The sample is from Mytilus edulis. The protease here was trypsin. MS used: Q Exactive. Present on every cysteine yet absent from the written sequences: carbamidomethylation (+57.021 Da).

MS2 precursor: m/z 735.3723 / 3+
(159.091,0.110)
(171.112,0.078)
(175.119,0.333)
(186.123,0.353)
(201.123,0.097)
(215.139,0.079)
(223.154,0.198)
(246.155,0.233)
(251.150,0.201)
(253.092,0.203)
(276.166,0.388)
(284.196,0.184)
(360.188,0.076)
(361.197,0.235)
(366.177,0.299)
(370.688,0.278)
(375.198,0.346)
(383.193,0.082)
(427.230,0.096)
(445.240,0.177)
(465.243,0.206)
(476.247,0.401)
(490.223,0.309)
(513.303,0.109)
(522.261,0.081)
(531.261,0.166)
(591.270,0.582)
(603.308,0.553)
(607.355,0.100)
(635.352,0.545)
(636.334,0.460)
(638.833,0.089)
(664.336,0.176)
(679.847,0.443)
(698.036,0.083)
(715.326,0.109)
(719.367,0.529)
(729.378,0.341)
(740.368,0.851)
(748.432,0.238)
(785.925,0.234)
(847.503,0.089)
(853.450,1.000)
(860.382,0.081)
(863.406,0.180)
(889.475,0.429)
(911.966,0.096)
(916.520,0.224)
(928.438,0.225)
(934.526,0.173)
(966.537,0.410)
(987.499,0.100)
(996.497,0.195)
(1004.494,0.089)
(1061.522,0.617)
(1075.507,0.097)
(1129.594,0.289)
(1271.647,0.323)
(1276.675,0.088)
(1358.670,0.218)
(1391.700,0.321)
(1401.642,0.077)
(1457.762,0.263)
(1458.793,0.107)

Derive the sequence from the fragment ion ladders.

Precursor (3+) at m/z 735.3723: neutral mass 2203.095 Da.

Reading the y ions from the C-terminus, with water plus a proton (19.018) as the start:
y1 175.119: +156.101 = R
y2 246.155: +71.036 = A
y3 375.198: +129.043 = E
y4 490.223: +115.025 = D
y5 603.308: +113.085 = L/I
y6 740.368: +137.060 = H
y7 853.450: +113.082 = L/I
y8 966.537: +113.087 = L/I
y9 1129.594: +163.057 = Y
y10 1276.675: +147.081 = F
y11 1391.700: +115.025 = D
Gap between the last y ion and the whole peptide (MH+): 812.40 = an unassigned stretch

b-ion series, N-terminus onward, starting at 1.007 (a proton):
b 928.438: +927.431 = an unassigned stretch
b 1075.507: +147.069 = F

Together the steps give [812.40]DFYLLHLDEAR, with each open stretch written as its mass. L stands for leucine or isoleucine, which have the same mass.

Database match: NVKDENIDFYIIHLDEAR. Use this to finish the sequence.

NVKDENI weighs 812.403, for the gap of 812.40.
Its calculated mass is 2203.091 Da, and the precursor gives 2203.095.

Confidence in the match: 99%
Peak annotations:
175.119 y1
186.123 a2
246.155 y2
366.177 internal HLD
370.688 y6++
375.198 y3
427.230 y7++
490.223 y4
603.308 y5
638.833 y10++
664.336 y16+++
740.368 y6
853.450 y7
928.438 b8
966.537 y8
1075.507 b9
1129.594 y9
1276.675 y10
1391.700 y11
Likely co-fragmented peptide: IGLVDHIVSPLGDGLKDAETR/3 at m/z 735.74, with b2 171.112, y2 276.166, b3 284.196, y4 476.247, y5 591.270, b6 635.352, y6 719.367, b7 748.432, b8 847.503, y8 889.475, y9 1004.494, y10 1061.522, y14 1457.762